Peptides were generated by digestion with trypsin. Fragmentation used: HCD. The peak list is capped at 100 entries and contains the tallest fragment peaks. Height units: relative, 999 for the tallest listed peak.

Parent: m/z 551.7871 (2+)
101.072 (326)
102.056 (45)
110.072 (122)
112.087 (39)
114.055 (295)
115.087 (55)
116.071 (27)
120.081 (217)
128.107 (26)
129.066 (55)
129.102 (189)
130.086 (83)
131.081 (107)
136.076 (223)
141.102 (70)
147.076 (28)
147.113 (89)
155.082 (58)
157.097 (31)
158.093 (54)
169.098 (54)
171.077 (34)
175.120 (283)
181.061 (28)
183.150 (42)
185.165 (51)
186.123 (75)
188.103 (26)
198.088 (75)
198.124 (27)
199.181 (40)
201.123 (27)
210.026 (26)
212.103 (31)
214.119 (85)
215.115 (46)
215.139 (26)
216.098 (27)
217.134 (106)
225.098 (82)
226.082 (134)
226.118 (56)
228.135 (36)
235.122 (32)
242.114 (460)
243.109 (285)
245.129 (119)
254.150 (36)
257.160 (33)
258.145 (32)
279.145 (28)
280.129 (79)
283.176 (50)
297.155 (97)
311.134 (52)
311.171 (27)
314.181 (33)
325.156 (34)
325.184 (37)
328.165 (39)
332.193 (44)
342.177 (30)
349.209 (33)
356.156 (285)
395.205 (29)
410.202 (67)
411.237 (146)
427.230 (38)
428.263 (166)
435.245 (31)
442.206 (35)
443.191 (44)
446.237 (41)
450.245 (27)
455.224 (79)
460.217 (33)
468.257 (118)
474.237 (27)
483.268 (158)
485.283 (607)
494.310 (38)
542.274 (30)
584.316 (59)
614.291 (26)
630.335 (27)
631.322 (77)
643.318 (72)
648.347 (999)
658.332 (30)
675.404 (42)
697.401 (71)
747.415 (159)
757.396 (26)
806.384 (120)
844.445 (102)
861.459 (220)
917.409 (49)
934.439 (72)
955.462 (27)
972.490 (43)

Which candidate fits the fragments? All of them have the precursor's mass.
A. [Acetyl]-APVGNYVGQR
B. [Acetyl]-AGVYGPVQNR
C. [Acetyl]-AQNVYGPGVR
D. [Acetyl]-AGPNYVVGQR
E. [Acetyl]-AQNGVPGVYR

Best fit: C
Counting the matched b and y ions gives 2 for A, 3 for B, 10 for C, 3 for D and 6 for E.

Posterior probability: 99%
Peak annotations:
  101.072 imm. Q
  112.087 imm. R-17
  114.055 b1
  129.102 internal-GV-28
  136.076 imm. Y
  155.082 internal-GP
  157.097 internal-GV
  158.093 y1-17
  175.120 y1
  212.103 internal-GPG
  214.119 a2
  215.115 internal-QN-28
  242.114 b2
  243.109 internal-QN
  254.150 internal-PGV
  257.160 y2-17
  311.171 internal-GPGV
  314.181 y3-17
  328.165 a3
  342.177 internal-QNV
  356.156 b3
  411.237 y4-17
  427.230 a4
  428.263 y4
  455.224 b4
  468.257 y5-17
  485.283 y5
  631.322 y6-17
  648.347 y6
  747.415 y7
  861.459 y8
  972.490 y9-17